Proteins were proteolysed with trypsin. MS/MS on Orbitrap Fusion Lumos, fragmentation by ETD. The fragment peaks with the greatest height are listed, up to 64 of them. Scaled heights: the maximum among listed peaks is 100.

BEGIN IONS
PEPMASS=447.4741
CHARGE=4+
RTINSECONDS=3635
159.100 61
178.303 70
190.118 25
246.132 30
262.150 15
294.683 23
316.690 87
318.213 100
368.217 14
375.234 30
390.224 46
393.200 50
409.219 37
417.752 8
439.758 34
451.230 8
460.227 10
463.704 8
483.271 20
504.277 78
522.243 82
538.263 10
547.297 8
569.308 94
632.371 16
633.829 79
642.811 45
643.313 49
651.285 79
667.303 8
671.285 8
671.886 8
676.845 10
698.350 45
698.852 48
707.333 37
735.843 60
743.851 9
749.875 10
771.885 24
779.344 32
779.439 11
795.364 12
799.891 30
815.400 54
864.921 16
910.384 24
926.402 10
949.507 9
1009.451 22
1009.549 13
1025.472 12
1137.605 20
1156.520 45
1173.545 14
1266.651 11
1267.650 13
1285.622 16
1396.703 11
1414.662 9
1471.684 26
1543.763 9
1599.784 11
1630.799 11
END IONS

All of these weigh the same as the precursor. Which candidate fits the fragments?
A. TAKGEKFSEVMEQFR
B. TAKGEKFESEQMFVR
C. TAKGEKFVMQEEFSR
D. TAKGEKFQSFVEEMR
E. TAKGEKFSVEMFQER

Select C (TAKGEKFVMQEEFSR).

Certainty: firm
Annotated peaks: c3 318.213, c10²⁺ 569.308, c6²⁺ 316.690, z4 522.243, c11²⁺ 633.829, z5 651.285, c5 504.277, z1 159.100, z12²⁺ 735.843, c14²⁺ 815.400, z3 393.200, z10²⁺ 13C 643.313, c12²⁺ 13C 698.852, c7²⁺ 390.224, z10²⁺ 642.811, z9 1156.520, c12²⁺ 698.350, z11²⁺ 707.333, y3 409.219, c8²⁺ 439.758, z6 779.344, z2 246.132, z13²⁺ 799.891, c4 375.234, z12+H 1471.684, c2 190.118, z7 910.384, c13²⁺ 771.885, z8 1009.451, c10 1137.605, c6 632.371, z10+H 1285.622, y2 262.150, c11 13C 1267.650, c9 1009.549, y8 1025.472, y6 795.364, c11 1266.651, c7 779.439, z13+H 1599.784, y7 926.402, y4 538.263, z11+H 1414.662, y5 667.303